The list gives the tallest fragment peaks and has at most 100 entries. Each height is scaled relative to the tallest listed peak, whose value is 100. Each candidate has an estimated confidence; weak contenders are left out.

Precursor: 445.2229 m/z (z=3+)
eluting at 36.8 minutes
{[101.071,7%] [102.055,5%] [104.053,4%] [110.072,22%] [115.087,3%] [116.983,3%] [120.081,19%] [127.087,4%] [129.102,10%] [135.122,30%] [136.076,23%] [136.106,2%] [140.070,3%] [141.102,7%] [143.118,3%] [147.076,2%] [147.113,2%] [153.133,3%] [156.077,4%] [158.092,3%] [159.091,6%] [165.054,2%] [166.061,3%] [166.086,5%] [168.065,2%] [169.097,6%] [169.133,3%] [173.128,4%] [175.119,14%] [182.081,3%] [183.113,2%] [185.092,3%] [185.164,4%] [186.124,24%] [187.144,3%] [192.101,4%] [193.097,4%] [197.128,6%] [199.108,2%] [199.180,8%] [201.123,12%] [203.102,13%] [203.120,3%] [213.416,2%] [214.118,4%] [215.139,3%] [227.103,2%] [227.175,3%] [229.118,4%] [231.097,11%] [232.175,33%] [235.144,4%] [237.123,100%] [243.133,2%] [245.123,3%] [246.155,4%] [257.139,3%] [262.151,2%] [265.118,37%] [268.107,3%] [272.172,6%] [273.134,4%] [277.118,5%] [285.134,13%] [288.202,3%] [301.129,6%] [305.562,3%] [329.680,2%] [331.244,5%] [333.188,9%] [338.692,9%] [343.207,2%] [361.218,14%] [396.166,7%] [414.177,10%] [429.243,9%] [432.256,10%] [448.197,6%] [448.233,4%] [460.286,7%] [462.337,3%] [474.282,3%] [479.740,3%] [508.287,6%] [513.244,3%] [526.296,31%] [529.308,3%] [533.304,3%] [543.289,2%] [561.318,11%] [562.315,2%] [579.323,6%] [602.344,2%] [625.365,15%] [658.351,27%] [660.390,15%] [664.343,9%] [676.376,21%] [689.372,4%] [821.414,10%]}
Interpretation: VEFHYPQ[Deamidated]VASR
Est. probability: 95%
PTMs: deamidation on Q7 | Elemental formula: C61H88N16O18 | Monoisotopic mass: 1332.6463 Da | Error: +0.5 ppm | Explained intensity: 23% | Backbone bonds with an ion: 8 of 10 | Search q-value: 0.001 | Taxon: Mus musculus | Precursor neutral mass: 1332.647 Da
Peak annotations: 175.119 is y1, 262.151 is y2, 333.188 is y3, 432.256 is y4, 658.351 is y6, 329.680 is y6++, 821.414 is y7, 479.740 is y8++, 229.118 is b2, 513.244 is b4, 158.092 is y1-NH3, 245.123 is y2-NH3, 543.289 is y5-H2O, 201.123 is a2, 396.166 is EFH-H2O internal, 414.177 is EFH internal, 448.197 is FHY internal, 102.055 is imm(E), 110.072 is imm(H), 120.081 is imm(F), 136.076 is imm(Y)

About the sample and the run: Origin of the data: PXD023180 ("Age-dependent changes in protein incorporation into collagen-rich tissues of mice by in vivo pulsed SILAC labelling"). Material from Mus musculus was analysed. The sample: treatment: pulsed SILAC heavy lysine diet. Proteolytic enzyme: trypsin. The method of fragmentation was HCD.